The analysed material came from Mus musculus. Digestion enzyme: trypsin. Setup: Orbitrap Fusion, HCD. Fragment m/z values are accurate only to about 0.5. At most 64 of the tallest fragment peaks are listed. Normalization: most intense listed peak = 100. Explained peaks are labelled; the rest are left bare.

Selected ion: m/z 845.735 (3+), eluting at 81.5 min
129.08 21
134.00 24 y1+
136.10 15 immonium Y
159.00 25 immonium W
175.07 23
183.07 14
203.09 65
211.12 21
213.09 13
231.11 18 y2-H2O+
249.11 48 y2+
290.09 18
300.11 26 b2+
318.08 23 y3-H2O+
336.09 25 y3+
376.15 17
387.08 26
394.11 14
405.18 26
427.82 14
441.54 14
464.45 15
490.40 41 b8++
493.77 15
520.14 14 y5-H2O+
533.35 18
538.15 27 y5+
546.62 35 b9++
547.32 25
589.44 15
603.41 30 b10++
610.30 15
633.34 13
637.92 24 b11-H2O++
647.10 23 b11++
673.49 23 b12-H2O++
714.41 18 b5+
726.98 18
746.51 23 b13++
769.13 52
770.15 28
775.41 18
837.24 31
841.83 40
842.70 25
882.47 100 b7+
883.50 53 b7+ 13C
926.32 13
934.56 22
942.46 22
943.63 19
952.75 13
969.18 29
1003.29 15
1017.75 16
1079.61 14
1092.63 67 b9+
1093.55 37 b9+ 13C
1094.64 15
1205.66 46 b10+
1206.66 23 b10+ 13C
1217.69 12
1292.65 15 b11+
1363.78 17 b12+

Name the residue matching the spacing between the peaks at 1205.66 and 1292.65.
The observed gap, 86.99, agrees with the residue mass of serine (S), 87.03.

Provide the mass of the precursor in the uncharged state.
2534.183 Da, found by subtracting 1.00728 from the m/z and multiplying the difference by 3.

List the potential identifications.
IWEREPAPLLSAQYETLSDSDD - confident, 99%